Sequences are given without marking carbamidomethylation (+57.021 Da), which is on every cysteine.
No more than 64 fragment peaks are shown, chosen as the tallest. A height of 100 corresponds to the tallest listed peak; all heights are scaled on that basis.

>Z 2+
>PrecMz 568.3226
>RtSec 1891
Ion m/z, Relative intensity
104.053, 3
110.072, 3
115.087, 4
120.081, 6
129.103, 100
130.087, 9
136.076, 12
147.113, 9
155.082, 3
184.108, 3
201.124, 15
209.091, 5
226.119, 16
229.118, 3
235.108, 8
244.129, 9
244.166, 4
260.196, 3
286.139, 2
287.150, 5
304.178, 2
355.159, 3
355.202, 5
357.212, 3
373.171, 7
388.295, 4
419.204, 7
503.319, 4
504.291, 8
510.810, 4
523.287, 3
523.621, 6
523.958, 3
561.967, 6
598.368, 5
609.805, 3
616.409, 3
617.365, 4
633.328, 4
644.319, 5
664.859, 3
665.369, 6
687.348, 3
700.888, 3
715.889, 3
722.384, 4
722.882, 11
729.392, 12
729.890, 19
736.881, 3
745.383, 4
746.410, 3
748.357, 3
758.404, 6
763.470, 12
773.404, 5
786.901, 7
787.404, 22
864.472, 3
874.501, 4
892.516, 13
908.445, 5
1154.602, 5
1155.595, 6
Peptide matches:
* DKEFIDKIK | high
Modified residues: none | Calculated monoisotopic mass: 1134.6285 Da | Error: +1.9 ppm | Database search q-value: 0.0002 | From protein: Methionyl-tRNA formyltransferase (fmt, Q182S2) | Measured neutral mass: 1134.631 Da | Stretches of unproven order: none
Ions assigned:
147.11 → y1
260.20 → y2
388.30 → y3
503.32 → y4
616.41 → y5
763.47 → y6
892.52 → y7
510.81 → y8^2
244.13 → b2
373.17 → b3
633.33 → b5
748.36 → b6
129.10 → y1-H2O
130.09 → y1-NH3
874.50 → y7-H2O
226.12 → b2-H2O
355.16 → b3-H2O
357.21 → internal-IDK
120.08 → imm(F)

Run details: Sample species: Clostridioides difficile 630. Experimental condition: strain: 630; material: spores; extract: total spore proteins, urea 8 M. Enzyme used for proteolysis: trypsin. These are HCD spectra acquired on Q Exactive HF.